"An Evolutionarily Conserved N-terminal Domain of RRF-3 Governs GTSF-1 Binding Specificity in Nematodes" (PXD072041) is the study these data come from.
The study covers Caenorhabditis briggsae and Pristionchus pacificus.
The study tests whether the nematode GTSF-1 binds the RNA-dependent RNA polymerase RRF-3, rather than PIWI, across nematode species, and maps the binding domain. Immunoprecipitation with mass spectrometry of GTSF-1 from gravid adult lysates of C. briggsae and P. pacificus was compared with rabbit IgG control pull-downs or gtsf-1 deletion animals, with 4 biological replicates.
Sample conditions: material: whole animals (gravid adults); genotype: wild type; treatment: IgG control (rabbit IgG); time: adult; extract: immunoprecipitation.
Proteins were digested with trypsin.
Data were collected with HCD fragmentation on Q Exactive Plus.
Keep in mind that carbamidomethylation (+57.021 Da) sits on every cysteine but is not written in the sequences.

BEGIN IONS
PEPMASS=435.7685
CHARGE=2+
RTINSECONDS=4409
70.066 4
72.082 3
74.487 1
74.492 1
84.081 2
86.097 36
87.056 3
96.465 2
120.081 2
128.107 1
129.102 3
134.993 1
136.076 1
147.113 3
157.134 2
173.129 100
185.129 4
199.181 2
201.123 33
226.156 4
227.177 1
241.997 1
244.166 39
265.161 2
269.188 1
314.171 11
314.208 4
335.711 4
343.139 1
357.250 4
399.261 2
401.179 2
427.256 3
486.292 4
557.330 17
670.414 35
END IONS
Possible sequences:
1) SLLAEIPK (confident, 99%)
PTMs: none | Calculated monoisotopic mass: 869.5222 Da | Mass error: +0.3 ppm | Matched intensity: 93% | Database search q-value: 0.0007 | Source protein: Sec-24.1 (WBGene00103135, A0A2A6BEM5) | Location: 622-629 | Protein's organism: Pristionchus pacificus | Measured neutral mass: 869.522 Da | Residues the ladder does not order: S1-L2
Interpreted peaks: 147.113 [y1 +K], 244.166 [y2 +P], 357.250 [y3 +I], 486.292 [y4 +E], 557.330 [y5 +A], 670.414 [y6 +L], 335.711 [y6++], 201.123 [b2 +SL], 314.208 [b3 +L], 129.102 [y1-H2O], 226.156 [y2-H2O], 173.129 [a2], 427.256 [prec-NH3++], 157.134 [LA-CO internal], 185.129 [LA internal], 199.181 [LL-CO internal], 227.177 [LL internal], 314.171 [LAE internal], 70.066 [P immonium], 84.081 [K-NH3 immonium], 86.097 [L/I immonium]